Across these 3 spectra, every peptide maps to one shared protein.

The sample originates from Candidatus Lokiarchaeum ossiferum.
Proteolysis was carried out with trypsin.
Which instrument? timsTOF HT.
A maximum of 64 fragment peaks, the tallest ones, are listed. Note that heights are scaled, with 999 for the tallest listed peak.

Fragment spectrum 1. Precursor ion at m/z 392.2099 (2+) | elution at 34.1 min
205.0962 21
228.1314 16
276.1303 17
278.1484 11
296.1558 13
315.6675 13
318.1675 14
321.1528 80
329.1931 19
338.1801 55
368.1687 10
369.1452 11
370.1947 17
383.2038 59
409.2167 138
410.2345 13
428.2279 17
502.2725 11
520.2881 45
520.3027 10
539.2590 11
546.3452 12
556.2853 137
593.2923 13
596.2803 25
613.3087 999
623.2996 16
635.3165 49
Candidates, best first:
* GLGFAYR | high
Labelled peaks:
205.0962,internal GF
228.1314,b3
276.1303,internal GFA
321.1528,y2-NH3
338.1801,y2
383.2038,precursor-H2O 2+
409.2167,y3
428.2279,b5-H2O
539.2590,y4-NH3
556.2853,y4
596.2803,y5-NH3
613.3087,y5

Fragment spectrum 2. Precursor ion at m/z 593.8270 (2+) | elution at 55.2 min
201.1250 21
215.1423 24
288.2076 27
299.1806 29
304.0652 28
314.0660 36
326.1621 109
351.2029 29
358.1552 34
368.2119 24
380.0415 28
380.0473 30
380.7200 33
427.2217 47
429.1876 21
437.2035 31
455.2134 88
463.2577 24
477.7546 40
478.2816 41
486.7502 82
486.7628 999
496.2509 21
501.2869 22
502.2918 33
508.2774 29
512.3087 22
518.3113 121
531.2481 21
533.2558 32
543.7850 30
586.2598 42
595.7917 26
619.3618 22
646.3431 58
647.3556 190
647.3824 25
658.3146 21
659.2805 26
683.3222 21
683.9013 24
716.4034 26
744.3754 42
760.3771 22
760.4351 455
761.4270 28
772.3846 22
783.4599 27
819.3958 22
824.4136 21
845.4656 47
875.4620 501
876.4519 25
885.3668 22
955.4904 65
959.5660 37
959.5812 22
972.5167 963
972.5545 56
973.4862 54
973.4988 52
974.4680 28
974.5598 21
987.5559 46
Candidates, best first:
* TIPDLEMVLR | high
Labelled peaks:
215.1423,b2
288.2076,y2
380.7200,y6 2+
427.2217,b4
455.2134,internal PDLE
477.7546,y8-H2O 2+
486.7628,y8 2+
501.2869,y4-NH3
518.3113,y4
647.3556,y5
760.4351,y6
875.4620,y7
955.4904,y8-NH3
972.5167,y8

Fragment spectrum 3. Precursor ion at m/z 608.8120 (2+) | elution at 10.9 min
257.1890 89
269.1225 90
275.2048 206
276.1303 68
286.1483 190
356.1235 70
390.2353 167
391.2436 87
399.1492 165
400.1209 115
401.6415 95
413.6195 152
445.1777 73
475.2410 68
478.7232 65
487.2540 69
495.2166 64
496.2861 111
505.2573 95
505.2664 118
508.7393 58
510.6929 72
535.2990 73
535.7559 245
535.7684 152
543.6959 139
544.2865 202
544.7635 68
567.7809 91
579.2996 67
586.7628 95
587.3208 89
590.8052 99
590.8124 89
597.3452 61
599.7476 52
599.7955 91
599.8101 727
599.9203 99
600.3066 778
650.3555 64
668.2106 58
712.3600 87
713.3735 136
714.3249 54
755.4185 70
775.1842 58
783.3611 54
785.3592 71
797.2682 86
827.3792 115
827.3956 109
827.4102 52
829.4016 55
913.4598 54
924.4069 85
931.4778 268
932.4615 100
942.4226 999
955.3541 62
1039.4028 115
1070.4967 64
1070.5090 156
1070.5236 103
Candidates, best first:
* ERPITDDDKK | high
Labelled peaks:
269.1225,b2-NH3
275.2048,y2
286.1483,b2
390.2353,y3
487.2540,y4-H2O
496.2861,b4
505.2573,y4
535.7559,b9 2+
535.7684,y9-NH3 2+
544.2865,y9 2+
597.3452,b5
599.8101,precursor-H2O 2+
600.3066,precursor-NH3 2+
712.3600,b6
827.3956,b7
913.4598,y8-H2O
924.4069,b8-H2O
931.4778,y8
942.4226,b8
1070.5090,b9

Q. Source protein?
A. Potassium-transporting ATPase ATP-binding subunit (NEF87_001576, A0ABY6HPD0).

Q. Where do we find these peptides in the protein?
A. TIPDLEMVLR (406-415), ERPITDDDKK (509-518), GLGFAYR (534-540).

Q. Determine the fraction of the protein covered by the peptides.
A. 27 out of 961 residues (3%).